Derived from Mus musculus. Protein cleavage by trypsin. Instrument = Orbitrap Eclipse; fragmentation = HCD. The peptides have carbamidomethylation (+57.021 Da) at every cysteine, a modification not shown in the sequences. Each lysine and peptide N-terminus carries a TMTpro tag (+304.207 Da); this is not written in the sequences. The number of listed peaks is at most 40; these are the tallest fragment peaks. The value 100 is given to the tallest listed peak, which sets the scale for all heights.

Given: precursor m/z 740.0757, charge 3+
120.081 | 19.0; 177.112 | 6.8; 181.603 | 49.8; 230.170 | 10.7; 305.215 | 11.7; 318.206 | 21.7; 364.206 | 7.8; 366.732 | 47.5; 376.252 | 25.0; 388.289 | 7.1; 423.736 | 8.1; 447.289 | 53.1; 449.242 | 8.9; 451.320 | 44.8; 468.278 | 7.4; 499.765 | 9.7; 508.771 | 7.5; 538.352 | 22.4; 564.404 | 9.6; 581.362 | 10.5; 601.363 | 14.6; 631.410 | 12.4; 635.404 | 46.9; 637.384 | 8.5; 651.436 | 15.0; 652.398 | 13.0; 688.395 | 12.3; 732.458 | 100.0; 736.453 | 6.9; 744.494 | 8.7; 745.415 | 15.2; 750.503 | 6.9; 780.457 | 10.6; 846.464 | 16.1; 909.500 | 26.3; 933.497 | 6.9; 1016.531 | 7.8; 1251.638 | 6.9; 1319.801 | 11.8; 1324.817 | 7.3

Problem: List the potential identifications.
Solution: AAPGSGTSTFSFAPPSK
Probability correct: 99%

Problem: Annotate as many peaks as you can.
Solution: imm F = 120.081; cleaved tag = 305.215; y3 2+ = 318.206; y4 2+ = 366.732; b1 = 376.252; b2 = 447.289; y1 = 451.320; y2 = 538.352; b4 = 601.363; y3 = 635.404; b5 = 688.395; y4 = 732.458; b6 = 745.415; b7 = 846.464; b8 = 933.497; b9-H2O = 1016.531

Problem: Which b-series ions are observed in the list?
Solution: b1, b2, b4, b5, b6, b7 and b8.

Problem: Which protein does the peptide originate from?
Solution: Nuclear pore complex protein Nup214 (Nup214, Q80U93), residues 509 to 525.

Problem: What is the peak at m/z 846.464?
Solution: m/z 846.464, ion b7, the first 7 residues (AAPGSGT), charge 1+.

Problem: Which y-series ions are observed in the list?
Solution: y1, y2, y3 and y4.